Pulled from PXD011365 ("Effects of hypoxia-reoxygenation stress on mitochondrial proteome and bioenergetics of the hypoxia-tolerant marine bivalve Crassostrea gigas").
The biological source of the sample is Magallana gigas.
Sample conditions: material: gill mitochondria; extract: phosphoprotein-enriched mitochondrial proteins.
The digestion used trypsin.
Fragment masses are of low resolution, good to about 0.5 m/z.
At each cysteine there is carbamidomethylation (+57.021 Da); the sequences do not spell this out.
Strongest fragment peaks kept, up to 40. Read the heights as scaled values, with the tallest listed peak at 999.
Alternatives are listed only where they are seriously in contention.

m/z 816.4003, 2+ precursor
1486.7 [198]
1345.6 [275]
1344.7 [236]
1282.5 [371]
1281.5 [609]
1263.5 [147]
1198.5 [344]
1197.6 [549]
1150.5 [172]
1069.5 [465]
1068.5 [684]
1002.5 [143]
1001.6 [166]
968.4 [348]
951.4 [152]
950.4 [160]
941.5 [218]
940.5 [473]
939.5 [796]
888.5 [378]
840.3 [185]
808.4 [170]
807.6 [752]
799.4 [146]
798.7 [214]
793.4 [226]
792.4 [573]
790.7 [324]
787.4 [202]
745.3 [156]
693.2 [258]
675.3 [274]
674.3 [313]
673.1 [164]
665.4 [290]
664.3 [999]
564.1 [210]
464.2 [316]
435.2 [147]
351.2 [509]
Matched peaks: 351.2 is y3 | 464.2 is y4 | 664.3 is y6 | 792.4 is y7 | 939.5 is y8 | 1068.5 is y9 | 1197.6 is y10 | 1344.7 is y11 | 673.1 is y11²⁺ | 435.2 is b4 | 564.1 is b5 | 693.2 is b6 | 840.3 is b7 | 968.4 is b8 | 1281.5 is b11 | 950.4 is b8-H2O | 1150.5 is b10-H2O | 1263.5 is b11-H2O | 807.6 is p-H2O²⁺ | 665.4 is y6 iso1 | 793.4 is y7 iso1 | 940.5 is y8 iso1 | 1069.5 is y9 iso1 | 1198.5 is y10 iso1 | 1282.5 is b11 iso1
First choice: TGEFEEFQSLIGFK (prob. 99%)
PTMs: none
Elemental formula: C76H110N16O24
Calculated monoisotopic mass: 1630.7879 Da